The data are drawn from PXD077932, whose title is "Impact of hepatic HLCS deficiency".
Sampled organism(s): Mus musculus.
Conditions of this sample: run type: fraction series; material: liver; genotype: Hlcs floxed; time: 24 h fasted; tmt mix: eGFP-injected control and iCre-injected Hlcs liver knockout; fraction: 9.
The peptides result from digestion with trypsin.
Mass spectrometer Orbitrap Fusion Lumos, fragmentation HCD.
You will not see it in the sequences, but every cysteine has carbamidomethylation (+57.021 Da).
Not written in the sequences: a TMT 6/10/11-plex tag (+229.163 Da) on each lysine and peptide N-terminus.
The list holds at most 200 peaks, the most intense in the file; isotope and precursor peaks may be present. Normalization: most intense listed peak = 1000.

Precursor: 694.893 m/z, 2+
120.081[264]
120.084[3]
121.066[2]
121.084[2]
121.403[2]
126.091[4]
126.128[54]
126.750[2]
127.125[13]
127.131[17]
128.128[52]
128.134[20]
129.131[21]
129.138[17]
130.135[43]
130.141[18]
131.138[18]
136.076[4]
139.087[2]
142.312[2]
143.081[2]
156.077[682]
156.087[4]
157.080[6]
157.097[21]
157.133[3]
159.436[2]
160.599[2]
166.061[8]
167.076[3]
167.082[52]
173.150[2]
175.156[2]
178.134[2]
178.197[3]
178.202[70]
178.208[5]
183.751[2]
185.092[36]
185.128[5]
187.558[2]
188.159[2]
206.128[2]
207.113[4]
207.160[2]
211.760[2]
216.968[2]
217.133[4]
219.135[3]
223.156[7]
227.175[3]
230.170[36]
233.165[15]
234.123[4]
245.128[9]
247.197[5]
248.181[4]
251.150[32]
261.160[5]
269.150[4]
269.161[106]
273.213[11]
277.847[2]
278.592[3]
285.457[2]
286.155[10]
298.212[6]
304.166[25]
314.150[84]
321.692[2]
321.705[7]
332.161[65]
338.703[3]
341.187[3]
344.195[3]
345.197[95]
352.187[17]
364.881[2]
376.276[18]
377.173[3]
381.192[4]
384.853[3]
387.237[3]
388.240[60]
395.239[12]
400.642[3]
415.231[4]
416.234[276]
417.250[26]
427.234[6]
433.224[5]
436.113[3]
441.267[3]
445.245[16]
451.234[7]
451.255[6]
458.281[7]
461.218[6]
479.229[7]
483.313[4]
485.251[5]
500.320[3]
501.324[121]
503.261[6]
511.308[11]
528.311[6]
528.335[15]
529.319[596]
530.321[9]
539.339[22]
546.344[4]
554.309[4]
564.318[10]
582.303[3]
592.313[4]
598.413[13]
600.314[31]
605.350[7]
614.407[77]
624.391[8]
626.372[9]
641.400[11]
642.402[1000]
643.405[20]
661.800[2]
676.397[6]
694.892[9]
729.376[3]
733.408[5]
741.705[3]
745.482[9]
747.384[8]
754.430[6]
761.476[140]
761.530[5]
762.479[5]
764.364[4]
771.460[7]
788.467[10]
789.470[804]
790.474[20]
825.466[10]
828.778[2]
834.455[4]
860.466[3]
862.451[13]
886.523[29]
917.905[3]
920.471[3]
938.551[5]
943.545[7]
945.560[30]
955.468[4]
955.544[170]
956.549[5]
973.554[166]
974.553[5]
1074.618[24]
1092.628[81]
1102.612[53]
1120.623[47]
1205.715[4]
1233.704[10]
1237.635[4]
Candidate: DAILFPSFIH (50%); alternatively DALLFPSFIH (50%)
Measured neutral mass: 1387.771 Da
Peak annotations for the leading candidate: y1 156.077; y2 269.161; y4 503.261; y5 600.314; y6 747.384; y7 860.466; b1 345.197; b2 416.234; b3 529.319; b4 642.402; b5 789.470; b6 886.523; b7 973.554; b8 1120.623; b9 1233.704; y2-H2O 251.150; y4-H2O 485.251; y5-H2O 582.303; y6-H2O 729.376; b3-H2O 511.308; b4-H2O 624.391; b5-H2O 771.460; b7-H2O 955.544; b8-H2O 1102.612; a2 388.240; a3 501.324; a4 614.407; a5 761.476; a7 945.560; a8 1092.628; a9 1205.715; p²⁺ 694.892; int. PS-CO 157.097; int. AI-CO 157.133; int. PS-H2O 167.082; int. PS 185.092; int. AI 185.128; int. FP-CO 217.133; int. IL 227.175; int. LF-CO 233.165; int. FP 245.128; int. LF 261.160; int. AIL 298.212; int. FPS-H2O 314.150; int. FPS 332.161; int. LFPS 445.245; int. FPSF 479.229; imm(F) 120.081; whole tag 230.170; reporter 126.128; reporter 127.125; reporter 127.131; reporter 128.128; reporter 128.134; reporter 129.131; reporter 129.138; reporter 130.135; reporter 130.141; reporter 131.138; imm(F) iso1 121.084; y1 iso1 157.080; b3 iso1 530.321; b4 iso1 643.405; a5 iso1 762.479; b5 iso1 790.474; b7-H2O iso1 956.549; b7 iso1 974.553